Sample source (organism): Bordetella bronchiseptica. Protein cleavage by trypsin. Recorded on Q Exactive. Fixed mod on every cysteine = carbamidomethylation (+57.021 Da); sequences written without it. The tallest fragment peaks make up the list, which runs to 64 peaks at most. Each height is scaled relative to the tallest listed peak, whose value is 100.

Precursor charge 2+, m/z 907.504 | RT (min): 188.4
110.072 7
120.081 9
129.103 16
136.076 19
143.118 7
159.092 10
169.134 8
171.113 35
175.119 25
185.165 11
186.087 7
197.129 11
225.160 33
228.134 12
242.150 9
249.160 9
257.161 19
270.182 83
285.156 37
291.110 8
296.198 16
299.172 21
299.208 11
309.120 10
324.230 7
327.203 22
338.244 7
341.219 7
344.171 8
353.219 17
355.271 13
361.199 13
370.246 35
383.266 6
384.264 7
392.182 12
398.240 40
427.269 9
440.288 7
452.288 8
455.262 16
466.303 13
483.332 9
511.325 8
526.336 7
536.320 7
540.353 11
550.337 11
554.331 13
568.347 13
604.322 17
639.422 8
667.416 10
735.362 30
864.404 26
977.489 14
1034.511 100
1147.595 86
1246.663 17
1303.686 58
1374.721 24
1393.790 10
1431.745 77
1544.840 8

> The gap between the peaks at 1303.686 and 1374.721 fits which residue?
The step is 71.035; alanine (A) has residue mass 71.037 and matches it.

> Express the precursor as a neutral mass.
M = (m/z − 1.00728) × 2 = 1812.993 Da.

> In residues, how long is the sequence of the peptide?
Its length is 18 residues.

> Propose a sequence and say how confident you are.
LGVIGAGVIGLEMGSVWR
Chance of being right: 0.99

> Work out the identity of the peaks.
[(143.118, "a2"), (159.092, "immonium W"), (171.113, "b2"), (175.119, "y1"), (186.087, "int. GAG"), (228.134, "int. AGV"), (242.150, "int. IGA"), (270.182, "b3"), (285.156, "int. GAGV"), (299.172, "int. IGAG"), (327.203, "int. GVIG"), (341.219, "int. VIGA"), (344.171, "y2-NH3"), (355.271, "a4"), (361.199, "y2"), (383.266, "b4"), (440.288, "b5"), (483.332, "a6"), (511.325, "b6"), (540.353, "a7"), (550.337, "b7-H2O"), (568.347, "b7"), (604.322, "y5"), (639.422, "a8"), (667.416, "b8"), (735.362, "y6"), (864.404, "y7"), (977.489, "y8"), (1034.511, "y9"), (1147.595, "y10"), (1246.663, "y11"), (1303.686, "y12"), (1374.721, "y13"), (1431.745, "y14"), (1544.840, "y15")]

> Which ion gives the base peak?
The ion observed at m/z 1034.511 is y9. It represents the last 9 residues (GLEMGSVWR), charge 1+.

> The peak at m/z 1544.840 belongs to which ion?
m/z 1544.840 corresponds to y15, i.e. the last 15 residues (IGAGVIGLEMGSVWR), charge 1+.